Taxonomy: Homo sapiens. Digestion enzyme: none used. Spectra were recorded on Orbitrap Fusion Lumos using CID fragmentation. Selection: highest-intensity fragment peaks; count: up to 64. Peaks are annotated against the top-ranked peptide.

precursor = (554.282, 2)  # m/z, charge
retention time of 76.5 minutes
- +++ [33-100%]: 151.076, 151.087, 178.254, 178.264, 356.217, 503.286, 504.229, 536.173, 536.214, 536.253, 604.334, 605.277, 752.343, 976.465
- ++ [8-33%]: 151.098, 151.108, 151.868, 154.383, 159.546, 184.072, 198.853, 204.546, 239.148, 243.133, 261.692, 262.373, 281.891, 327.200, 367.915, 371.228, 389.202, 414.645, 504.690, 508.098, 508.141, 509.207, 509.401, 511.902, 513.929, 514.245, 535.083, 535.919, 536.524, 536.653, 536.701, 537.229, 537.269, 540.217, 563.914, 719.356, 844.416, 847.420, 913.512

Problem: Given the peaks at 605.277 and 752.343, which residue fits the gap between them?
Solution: Peak-to-peak difference 147.066; matches phenylalanine (F), residue mass 147.068.

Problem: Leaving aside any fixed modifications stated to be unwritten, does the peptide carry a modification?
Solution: No reportable modification.

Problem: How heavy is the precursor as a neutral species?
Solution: 1106.549 Da, from (m/z − 1.00728) × 2.

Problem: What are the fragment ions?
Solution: 976.465 [b_8] | 752.343 [y_6] | 604.334 [b_5] | 504.229 [y_4] | 605.277 [y_5] | 356.217 [b_3] | 503.286 [b_4] | 243.133 [b_2] | 719.356 [b_6] | 847.420 [b_7] | 389.202 [y_3]

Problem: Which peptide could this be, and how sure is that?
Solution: IEIFTDQEI
Confidence: very high, 99%

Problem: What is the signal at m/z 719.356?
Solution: The annotation at m/z 719.356 is b_6, which stands for the first 6 residues (IEIFTD), charge 1+.

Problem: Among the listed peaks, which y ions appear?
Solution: y3, y4, y5 and y6.

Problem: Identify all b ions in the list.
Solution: b2, b3, b4, b5, b6, b7 and b8.

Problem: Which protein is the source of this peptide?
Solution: Microtubule-associated protein 1B (MAP1B, P46821), residues 163 to 171.